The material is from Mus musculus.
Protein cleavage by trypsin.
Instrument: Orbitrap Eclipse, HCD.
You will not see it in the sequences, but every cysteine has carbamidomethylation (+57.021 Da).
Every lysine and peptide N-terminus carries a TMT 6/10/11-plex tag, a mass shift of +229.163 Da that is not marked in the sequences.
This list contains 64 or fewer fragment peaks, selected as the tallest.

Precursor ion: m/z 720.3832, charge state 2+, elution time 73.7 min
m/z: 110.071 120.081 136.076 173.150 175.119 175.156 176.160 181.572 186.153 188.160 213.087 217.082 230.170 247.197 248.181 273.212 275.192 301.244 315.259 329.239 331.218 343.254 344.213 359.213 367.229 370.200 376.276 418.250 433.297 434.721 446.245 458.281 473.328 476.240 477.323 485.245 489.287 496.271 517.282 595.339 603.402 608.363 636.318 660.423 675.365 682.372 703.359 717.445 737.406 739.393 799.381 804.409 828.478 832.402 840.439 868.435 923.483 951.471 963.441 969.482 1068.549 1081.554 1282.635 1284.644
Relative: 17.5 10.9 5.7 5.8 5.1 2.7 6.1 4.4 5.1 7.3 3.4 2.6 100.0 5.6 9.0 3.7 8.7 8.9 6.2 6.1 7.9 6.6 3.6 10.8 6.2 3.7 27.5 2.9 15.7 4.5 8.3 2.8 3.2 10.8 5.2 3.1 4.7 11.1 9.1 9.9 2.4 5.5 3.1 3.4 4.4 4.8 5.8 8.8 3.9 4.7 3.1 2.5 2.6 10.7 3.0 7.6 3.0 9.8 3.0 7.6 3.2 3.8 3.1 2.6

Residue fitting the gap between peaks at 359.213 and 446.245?
The spacing comes out at 87.032. That corresponds to serine (S), residue mass 87.032.

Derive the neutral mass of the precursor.
M = (m/z − 1.00728) × 2 = 1438.752 Da.

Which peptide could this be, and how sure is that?
ESAWEMTK [0.99]

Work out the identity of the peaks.
230.170	cleaved tag
331.218	a1
359.213	b1
376.276	y1
418.250	a2
446.245	b2
477.323	y2
489.287	a3
517.282	b3
608.363	y3
675.365	a4
703.359	b4
737.406	y4
804.409	a5
832.402	b5
923.483	y5
963.441	b6
1081.554	y7
Likely co-fragmented peptide: HEVSGETVVFQGGGLGK (3+, m/z 720.40): y2 433.297, b2 496.271, b3 595.339, y4 603.402, y5 660.423, b4 682.372, y6 717.445, b5 739.393, b6 868.435, b7 969.482, b8 1068.549